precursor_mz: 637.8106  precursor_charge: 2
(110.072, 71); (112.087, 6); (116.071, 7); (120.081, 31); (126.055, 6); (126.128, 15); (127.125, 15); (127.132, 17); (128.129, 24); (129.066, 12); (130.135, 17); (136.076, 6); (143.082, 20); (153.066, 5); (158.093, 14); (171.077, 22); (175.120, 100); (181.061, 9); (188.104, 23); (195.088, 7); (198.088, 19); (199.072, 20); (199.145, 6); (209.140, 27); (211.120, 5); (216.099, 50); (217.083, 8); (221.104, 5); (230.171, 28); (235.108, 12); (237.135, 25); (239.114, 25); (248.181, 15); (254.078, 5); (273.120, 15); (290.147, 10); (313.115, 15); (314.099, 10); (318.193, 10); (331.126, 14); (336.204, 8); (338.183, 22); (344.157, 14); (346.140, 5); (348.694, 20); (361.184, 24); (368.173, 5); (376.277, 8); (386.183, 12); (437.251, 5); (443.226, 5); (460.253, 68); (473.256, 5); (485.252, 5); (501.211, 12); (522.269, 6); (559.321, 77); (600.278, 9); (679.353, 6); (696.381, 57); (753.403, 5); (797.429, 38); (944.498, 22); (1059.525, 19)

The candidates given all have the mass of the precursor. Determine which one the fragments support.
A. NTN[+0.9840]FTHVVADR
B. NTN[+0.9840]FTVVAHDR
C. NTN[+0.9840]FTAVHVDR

Which one? A, NTN[+0.9840]FTHVVADR. Matches (b and y ions) = 12 for A, 9 for B and 9 for C.

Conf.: 98%
Fragment ions: Imm-H = 110.07, Imm-R-NH3 = 112.09, Imm-F = 120.08, y1-NH3 = 158.09, y1 = 175.12, a2 = 188.10, b2-H2O = 198.09, b2-NH3 = 199.07, internal-VV = 199.15, internal-HV-CO = 209.14, internal-TH-CO = 211.12, b2 = 216.10, internal-TN[+0.9840] = 217.08, internal-TH-H2O = 221.10, internal-HV = 237.14, internal-TH = 239.11, y2-NH3 = 273.12, y2 = 290.15, b3-H2O = 313.12, b3-NH3 = 314.10, b3 = 331.13, internal-HVV = 336.20, internal-THV = 338.18, y3-NH3 = 344.16, y6^2 = 348.69, y3 = 361.18, internal-FTH-H2O = 368.17, internal-FTH = 386.18, internal-THVV = 437.25, y4-NH3 = 443.23, y4 = 460.25, internal-FTHV = 485.25, internal-N[+0.9840]FTH = 501.21, y5 = 559.32, y6-NH3 = 679.35, y6 = 696.38, y7 = 797.43, y8 = 944.50, y9 = 1059.53